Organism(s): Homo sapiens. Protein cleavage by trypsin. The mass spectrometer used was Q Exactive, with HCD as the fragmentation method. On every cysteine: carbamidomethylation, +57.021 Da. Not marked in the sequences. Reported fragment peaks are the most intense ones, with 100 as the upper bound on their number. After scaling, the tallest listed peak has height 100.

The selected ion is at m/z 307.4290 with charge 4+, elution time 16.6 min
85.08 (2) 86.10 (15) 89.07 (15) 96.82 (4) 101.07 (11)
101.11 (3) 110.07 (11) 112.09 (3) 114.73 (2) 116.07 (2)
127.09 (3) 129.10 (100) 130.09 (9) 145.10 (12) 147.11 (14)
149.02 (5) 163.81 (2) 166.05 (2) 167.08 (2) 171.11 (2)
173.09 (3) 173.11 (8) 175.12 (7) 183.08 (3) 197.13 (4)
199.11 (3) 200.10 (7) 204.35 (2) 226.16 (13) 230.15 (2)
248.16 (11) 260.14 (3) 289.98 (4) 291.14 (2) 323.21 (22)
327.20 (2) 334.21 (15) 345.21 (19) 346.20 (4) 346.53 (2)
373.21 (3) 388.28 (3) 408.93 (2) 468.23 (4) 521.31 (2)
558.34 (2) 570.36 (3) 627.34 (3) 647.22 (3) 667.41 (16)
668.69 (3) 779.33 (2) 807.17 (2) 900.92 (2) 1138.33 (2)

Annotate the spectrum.
y(1) (147.11), y(2) (248.16), y(3) (345.21), y(3)²⁺ (173.11), y(5) (570.36), y(6) (667.41), y(6)²⁺ (334.21), b(2) (173.09), y(1)-H2O (129.10), y(1)-NH3 (130.09), y(2)-H2O (230.15), y(2)-NH3²⁺ (116.07), y(3)-H2O (327.20), a(2) (145.10), int KPP (323.21), int PPKPT (521.31), imm(Q) (101.07), imm(K) (101.11)

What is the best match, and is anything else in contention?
{"TAQMKPPKPTK": "99%"}

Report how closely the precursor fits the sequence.
theoretical_mz=307.4286; error=+1.3 ppm.

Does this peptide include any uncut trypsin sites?
None present.